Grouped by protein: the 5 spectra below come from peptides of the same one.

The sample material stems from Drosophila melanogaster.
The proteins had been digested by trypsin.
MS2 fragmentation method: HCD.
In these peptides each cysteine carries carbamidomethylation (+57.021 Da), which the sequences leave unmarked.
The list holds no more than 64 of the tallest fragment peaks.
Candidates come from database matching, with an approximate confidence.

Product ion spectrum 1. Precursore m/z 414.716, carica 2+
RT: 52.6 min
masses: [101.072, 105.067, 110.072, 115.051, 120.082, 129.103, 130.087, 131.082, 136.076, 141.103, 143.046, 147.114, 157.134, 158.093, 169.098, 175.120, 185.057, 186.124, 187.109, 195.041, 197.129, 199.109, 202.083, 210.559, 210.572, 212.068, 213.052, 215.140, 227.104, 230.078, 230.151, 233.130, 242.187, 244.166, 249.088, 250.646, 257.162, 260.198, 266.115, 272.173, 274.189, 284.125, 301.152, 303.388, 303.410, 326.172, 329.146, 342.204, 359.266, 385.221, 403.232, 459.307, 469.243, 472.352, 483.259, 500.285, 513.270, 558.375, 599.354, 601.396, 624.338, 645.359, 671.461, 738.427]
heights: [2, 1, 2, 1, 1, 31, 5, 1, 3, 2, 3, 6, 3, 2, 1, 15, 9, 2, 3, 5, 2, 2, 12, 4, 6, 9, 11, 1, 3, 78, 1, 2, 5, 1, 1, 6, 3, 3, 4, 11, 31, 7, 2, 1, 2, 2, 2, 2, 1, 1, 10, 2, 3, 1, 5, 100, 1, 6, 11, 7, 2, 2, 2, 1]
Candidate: DNVPEVR
Estimated probability: 0.99
Peak assignments: y1-NH3 at 158.093 | y1 at 175.120 | int VP at 197.129 | int PE-CO at 199.109 | a2 at 202.083 | b2-H2O at 212.068 | b2-NH3 at 213.052 | int PE at 227.104 | b2 at 230.078 | y4^2 at 250.646 | y2-NH3 at 257.162 | y2 at 274.189 | a3 at 301.152 | int VPE at 326.172 | b3 at 329.146 | y3-H2O at 385.221 | y3 at 403.232 | y4-NH3 at 483.259 | y4 at 500.285 | y5 at 599.354

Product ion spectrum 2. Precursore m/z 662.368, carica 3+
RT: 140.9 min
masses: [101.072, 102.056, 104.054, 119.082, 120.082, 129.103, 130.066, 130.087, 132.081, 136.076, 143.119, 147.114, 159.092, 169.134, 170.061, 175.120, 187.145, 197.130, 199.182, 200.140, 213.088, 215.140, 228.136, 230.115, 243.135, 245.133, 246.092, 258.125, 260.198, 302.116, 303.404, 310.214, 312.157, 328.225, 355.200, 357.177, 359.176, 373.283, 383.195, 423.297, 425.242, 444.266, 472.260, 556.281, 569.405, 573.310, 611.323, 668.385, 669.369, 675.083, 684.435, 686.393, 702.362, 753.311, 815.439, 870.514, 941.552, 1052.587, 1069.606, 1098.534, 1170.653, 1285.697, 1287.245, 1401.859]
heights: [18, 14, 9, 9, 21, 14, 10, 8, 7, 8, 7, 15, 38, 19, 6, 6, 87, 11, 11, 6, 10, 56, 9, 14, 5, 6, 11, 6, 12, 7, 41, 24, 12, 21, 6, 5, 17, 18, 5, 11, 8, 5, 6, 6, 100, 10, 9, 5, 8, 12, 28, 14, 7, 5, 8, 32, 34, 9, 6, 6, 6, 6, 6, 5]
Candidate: TLLMNLETQAWDPVLLK
Estimated probability: 0.99
Peak assignments: imm(Q) at 101.072 | imm(E) at 102.056 | imm(M) at 104.054 | y1-H2O at 129.103 | y1-NH3 at 130.087 | y1 at 147.114 | imm(W) at 159.092 | y3^2 at 187.145 | b2-H2O at 197.130 | int NL-CO at 200.140 | int DP at 213.088 | b2 at 215.140 | int NL at 228.136 | int TQ at 230.115 | int LE at 243.135 | int LM at 245.133 | int MN at 246.092 | int AW at 258.125 | y2 at 260.198 | int WD at 302.116 | b3-H2O at 310.214 | int DPV at 312.157 | b3 at 328.225 | int NLE at 357.177 | int LMN at 359.176 | y3 at 373.283 | int PVLL at 423.297 | int DPVL at 425.242 | int LLMN at 472.260 | b5-NH3 at 556.281 | y5 at 569.405 | b5 at 573.310 | b6-H2O at 668.385 | b6-NH3 at 669.369 | y6 at 684.435 | b6 at 686.393 | b7 at 815.439 | y7 at 870.514 | y8 at 941.552 | y9-NH3 at 1052.587 | y9 at 1069.606 | y10 at 1170.653

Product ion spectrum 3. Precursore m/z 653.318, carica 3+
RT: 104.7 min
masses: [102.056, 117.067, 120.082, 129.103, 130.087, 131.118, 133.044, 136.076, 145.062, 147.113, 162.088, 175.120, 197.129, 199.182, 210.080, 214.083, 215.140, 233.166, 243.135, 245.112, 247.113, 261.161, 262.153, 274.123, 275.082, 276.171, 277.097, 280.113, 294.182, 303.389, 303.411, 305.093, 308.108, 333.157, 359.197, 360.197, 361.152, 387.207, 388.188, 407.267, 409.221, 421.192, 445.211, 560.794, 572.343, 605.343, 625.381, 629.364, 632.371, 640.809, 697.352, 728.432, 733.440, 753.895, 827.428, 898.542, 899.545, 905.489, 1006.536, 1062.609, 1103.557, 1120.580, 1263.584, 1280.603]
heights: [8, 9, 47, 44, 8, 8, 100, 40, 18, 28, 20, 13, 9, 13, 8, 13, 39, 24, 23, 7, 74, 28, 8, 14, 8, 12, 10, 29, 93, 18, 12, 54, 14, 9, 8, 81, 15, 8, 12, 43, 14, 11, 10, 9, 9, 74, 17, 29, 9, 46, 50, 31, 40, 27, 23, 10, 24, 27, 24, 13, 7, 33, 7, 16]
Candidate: SGCFLLCNTGDKPVFSR
Estimated probability: 0.99
Peak assignments: a2 at 117.067 | imm(F) at 120.082 | imm(C(cam)) at 133.044 | b2 at 145.062 | y1 at 175.120 | y2 at 262.153 | a3 at 277.097 | b3 at 305.093 | int LLC at 387.207 | y3 at 409.221 | int CFL at 421.192 | y10^2 at 560.794 | y5 at 605.343 | y11^2 at 640.809 | y12^2 at 697.352 | y6 at 733.440 | y13^2 at 753.895 | y14^2 at 827.428 | y8 at 905.489 | y9 at 1006.536 | y10-NH3 at 1103.557 | y10 at 1120.580 | y11-NH3 at 1263.584 | y11 at 1280.603

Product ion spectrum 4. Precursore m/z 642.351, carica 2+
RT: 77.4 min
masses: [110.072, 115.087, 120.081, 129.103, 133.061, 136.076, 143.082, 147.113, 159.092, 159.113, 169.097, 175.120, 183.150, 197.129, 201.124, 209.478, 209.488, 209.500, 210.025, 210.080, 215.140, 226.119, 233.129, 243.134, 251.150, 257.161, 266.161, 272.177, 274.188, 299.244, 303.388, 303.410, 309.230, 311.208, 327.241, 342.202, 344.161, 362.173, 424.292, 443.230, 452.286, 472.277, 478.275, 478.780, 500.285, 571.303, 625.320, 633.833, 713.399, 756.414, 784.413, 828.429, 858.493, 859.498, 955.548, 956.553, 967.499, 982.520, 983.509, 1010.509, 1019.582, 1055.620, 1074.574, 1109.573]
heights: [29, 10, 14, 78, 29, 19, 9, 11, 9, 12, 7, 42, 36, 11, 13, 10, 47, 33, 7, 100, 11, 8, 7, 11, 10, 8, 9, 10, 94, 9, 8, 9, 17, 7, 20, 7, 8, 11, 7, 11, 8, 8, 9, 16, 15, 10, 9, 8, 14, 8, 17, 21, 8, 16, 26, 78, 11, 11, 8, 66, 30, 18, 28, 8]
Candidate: WLRDNVPEVR
Estimated probability: 0.99
Peak assignments: imm(W) at 159.092 | y1 at 175.120 | y2-NH3 at 257.161 | a2 at 272.177 | y2 at 274.188 | y4 at 500.285 | b4 at 571.303 | p-NH3^2 at 633.833 | y6 at 713.399 | a6 at 756.414 | b6 at 784.413 | y7 at 828.429 | y8-NH3 at 967.499 | a8 at 982.520 | b8 at 1010.509 | b9 at 1109.573

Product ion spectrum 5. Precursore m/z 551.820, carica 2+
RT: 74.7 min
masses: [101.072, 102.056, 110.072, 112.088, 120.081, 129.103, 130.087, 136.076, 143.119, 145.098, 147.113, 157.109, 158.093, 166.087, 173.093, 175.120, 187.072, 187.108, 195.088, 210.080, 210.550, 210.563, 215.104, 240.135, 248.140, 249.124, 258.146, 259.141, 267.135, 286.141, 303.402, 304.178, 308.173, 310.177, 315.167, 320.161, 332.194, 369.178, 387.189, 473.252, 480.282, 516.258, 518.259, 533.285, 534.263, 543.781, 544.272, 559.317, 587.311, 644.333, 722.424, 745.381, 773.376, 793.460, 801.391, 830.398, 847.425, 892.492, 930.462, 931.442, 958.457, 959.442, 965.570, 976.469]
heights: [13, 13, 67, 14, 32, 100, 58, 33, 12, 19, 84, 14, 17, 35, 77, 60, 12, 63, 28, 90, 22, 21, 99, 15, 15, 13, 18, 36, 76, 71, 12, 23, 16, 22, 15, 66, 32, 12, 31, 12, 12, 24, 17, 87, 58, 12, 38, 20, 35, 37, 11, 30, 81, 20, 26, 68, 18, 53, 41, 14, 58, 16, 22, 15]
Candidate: HGLLTTVAYK
Estimated probability: 0.99
Peak assignments: imm(H) at 110.072 | y1-H2O at 129.103 | y1-NH3 at 130.087 | imm(Y) at 136.076 | y1 at 147.113 | b2 at 195.088 | b3 at 308.173 | y2 at 310.177 | y4 at 480.282 | b7 at 722.424 | b8 at 793.460 | y9 at 965.570
Another precursor seems to contribute: RFPWGEGQK, charge 2, m/z 552.79; its peaks: b2 at 304.178 | y3 at 332.194 | y5 at 518.259 | b4 at 587.311 | b5 at 644.333 | b6 at 773.376 | y7 at 801.391 | b7 at 830.398 | b8 at 958.457

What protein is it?
glycerol kinase (Gk2, Q961K9).

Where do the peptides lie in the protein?
WLRDNVPEVR (175-184), DNVPEVR (178-184), TLLMNLETQAWDPVLLK (221-237), SGCFLLCNTGDKPVFSR (299-315), HGLLTTVAYK (316-325).

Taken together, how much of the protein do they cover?
covered=54; length=576 residues; coverage=9%